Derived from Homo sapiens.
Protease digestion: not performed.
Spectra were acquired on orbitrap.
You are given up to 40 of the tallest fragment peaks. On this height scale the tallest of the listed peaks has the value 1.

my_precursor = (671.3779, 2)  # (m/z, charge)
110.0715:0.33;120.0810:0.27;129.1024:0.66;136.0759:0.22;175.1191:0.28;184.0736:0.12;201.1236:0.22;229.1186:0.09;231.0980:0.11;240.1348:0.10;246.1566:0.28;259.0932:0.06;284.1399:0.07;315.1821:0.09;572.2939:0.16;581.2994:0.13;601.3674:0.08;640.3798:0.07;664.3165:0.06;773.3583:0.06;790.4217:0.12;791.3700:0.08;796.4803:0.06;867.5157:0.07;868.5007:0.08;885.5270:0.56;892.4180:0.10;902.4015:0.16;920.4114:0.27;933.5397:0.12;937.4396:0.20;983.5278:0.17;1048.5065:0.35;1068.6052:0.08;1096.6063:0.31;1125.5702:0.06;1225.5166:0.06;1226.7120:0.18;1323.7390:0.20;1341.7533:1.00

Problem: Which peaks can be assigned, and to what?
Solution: 1341.7533 = parent; 885.5270 = y7; 1096.6063 = b9; 175.1191 = y1; 246.1566 = y2; 201.1236 = a2; 983.5278 = y8-NH3; 229.1186 = b2; 868.5007 = y7-NH3; 601.3674 = y5; 1068.6052 = a9; 867.5157 = y7-H2O

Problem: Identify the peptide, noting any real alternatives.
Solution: EVIDQRLIEAR, 99%

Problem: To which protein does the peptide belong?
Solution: YEATS domain-containing protein 2 (YEATS2, Q9ULM3), residues 62 to 72.

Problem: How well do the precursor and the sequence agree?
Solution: Referenced to the computed m/z of 671.3779, the error is 0.0 ppm.